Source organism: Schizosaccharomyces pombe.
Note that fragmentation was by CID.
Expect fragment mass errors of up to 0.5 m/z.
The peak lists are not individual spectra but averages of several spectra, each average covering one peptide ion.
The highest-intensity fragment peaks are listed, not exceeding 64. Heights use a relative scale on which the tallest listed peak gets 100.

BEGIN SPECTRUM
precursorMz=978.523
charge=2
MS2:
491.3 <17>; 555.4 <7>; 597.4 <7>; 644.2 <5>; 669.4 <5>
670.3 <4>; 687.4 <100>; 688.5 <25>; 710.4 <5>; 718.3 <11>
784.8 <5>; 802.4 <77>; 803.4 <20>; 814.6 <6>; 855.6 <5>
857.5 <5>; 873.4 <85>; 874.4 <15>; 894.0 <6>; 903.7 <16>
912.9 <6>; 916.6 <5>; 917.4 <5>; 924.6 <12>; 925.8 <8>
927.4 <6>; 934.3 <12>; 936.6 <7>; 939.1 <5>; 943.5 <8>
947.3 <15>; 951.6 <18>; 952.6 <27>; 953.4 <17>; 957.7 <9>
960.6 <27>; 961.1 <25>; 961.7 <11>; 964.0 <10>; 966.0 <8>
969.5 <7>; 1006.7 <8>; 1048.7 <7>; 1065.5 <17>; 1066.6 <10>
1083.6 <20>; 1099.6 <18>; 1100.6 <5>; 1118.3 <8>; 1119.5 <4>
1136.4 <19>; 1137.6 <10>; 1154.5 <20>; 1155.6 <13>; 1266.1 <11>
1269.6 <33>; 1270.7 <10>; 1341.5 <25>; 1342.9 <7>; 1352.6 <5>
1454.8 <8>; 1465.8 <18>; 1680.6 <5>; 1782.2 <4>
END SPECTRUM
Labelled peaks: {"y4": 491.3, "y6": 687.4, "y7": 802.4, "y8": 873.4, "y10": 1099.6, "y13": 1454.8, "b8": 857.5, "b10": 1083.6, "b11": 1154.5, "b12": 1269.6, "b14": 1465.8, "y6-H2O": 669.4, "b6-H2O": 597.4, "b9-H2O": 952.6, "b10-H2O": 1065.5, "y6+i": 688.5, "y7+i": 803.4, "y8+i": 874.4, "b9-H2O+i": 953.4, "y10+i": 1100.6, "b11+i": 1155.6, "b12+i": 1270.7}
ID: ETASLINQLIADPVNTTR
Reliability: 99%
Also possible: none
Mods: none | Molecular formula: C83H142N24O30 | Share of listed intensity explained: 59% | Bonds covered: 6 of 17 | Species: Schizosaccharomyces pombe | Residues whose order the peaks leave open: E1-L5, I6-Q8, P13-V14, N15-R18